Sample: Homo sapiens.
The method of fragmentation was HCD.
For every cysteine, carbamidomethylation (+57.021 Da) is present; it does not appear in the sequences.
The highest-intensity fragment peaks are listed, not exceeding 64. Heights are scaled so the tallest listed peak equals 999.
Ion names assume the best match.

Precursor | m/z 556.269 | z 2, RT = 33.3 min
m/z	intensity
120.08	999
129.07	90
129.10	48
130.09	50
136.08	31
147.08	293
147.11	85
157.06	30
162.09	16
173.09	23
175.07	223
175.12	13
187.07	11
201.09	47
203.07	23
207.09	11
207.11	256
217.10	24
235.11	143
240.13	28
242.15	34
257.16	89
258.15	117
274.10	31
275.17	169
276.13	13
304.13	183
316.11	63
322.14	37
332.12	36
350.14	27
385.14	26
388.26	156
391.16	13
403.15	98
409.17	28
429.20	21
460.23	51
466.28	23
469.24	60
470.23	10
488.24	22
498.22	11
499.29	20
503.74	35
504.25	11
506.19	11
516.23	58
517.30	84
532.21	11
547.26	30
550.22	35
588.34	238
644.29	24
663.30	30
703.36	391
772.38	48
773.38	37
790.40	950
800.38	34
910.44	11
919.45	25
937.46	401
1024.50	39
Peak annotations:
mz,ion
120.08,immonium F
790.40,y_7+
937.46,y_8+
703.36,y_6+
147.08,a_2+
207.11,internal-SF-CO
588.34,y_5+
175.07,b_2+
304.13,b_3-H2O+
275.17,y_2+
388.26,y_3+
235.11,internal-SF
258.15,y_2-NH3+
403.15,internal-SDAE
257.16,y_2-H2O+
147.11,y_1+
517.30,y_4+
316.11,internal-DAE
469.24,y_8++
460.23,y_8-H2O++
130.09,y_1-NH3+
129.10,y_1-H2O+
772.38,y_7-H2O+
201.09,internal-AE
1024.50,y_9+
322.14,b_3+
773.38,y_7-NH3+
332.12,internal-FSD-H2O
503.74,y_9-H2O++
242.15,internal-IQ
274.10,internal-SDA
547.26,p-H2O++
157.06,b_2-H2O+
409.17,b_4+
350.14,internal-FSD
919.45,y_8-H2O+
217.10,internal-SF-H2O
203.07,internal-SD
173.09,internal-AE-CO
429.20,internal-DAEI
499.29,y_4-H2O+
391.16,b_4-H2O+
506.19,b_5-H2O+
187.07,internal-DA
Assignment: SSFSDAEIQK, probability 0.99
Formula: C47H74N12O19
Theoretical neutral mass: 1110.5193 Da
Source protein: Carbohydrate sulfotransferase 10 (CHST10, O43529)
Location: 168-177
Measured neutral mass: 1110.523 Da
Order not fixed by the main ion series: none